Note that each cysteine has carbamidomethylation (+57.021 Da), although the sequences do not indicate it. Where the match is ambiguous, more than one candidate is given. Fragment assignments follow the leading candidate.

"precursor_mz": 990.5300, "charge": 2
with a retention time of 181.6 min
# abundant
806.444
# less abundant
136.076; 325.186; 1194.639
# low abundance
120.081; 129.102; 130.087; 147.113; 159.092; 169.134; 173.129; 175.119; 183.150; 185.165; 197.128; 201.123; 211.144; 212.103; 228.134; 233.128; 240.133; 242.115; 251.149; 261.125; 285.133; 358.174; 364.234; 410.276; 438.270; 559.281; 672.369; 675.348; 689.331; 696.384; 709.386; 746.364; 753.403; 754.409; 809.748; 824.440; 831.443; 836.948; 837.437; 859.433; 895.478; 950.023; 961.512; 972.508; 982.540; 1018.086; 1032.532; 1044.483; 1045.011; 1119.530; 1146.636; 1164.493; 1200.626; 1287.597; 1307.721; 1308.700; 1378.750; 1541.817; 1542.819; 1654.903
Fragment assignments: y1 = 147.113 | y6 = 696.384 | y7 = 753.403 | y8 = 824.440 | y12 = 1194.639 | y13 = 1307.721 | y14 = 1378.750 | y15 = 1541.817 | y16 = 1654.903 | b2 = 211.144 | b3 = 325.186 | b4 = 438.270 | b6 = 672.369 | y1-H2O = 129.102 | y1-NH3 = 130.087 | a2 = 183.150 | a4 = 410.276 | internal VAG = 228.134 | Y immonium = 136.076 | y7+i = 754.409 | y15+i = 1542.819
Sequence: IPNIYAIGDVVAGPMLAHK isolated at M+1
Probability: 90%
Modified residues: none
Monoisotopic mass: 1978.0710 Da
Share of listed intensity explained: 38%
Cleavages seen: 10 of 18
Measured neutral mass: 1979.045 Da (M+1 peak)

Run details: The sample analysed here came from Homo sapiens. Sample details: run type: fraction series; strain: HEK293; material: cells; dose: 250 µg peptide; fraction: 06. Proteolysis: trypsin. Precursors were fragmented using HCD.